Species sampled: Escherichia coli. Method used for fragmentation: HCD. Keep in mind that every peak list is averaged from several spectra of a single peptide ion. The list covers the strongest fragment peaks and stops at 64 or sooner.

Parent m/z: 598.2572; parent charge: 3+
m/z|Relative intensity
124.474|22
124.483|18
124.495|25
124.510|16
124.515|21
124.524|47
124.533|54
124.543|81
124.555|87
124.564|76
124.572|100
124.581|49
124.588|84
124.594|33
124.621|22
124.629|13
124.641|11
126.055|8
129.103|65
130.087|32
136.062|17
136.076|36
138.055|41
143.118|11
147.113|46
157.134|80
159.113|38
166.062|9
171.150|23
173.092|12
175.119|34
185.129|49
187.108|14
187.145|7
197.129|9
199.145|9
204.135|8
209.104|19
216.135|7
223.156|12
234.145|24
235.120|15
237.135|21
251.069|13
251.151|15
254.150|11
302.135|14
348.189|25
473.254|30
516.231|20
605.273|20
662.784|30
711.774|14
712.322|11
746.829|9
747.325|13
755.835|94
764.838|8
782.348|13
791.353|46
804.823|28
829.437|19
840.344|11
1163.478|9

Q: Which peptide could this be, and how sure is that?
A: LASVDQFRDS(+79.97)MDNSK - very high

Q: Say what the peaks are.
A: [(129.10, "y1-H2O+"), (130.09, "y1-NH3+"), (147.11, "y1+"), (157.13, "a2+"), (185.13, "b2+"), (216.14, "y2-H2O+"), (234.15, "y2+"), (254.15, "b3-H2O+"), (302.14, "internal SVD"), (348.19, "y3+"), (605.27, "y10-H3PO4++"), (662.78, "y11-H3PO4++"), (711.77, "y11++"), (712.32, "y12-H3PO4++"), (755.84, "y13-H3PO4++"), (791.35, "y14-H3PO4++"), (804.82, "y13++"), (840.34, "y14++")]

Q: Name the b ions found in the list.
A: b2.

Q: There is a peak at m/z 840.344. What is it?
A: The peak at m/z 840.344 is assigned to y14++, which represents the last 14 residues (ASVDQFRDSMDNSK), charge 2+.

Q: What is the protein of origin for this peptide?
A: Energy-dependent translational throttle protein EttA (ettA, P0A9W3), residues 388 to 402.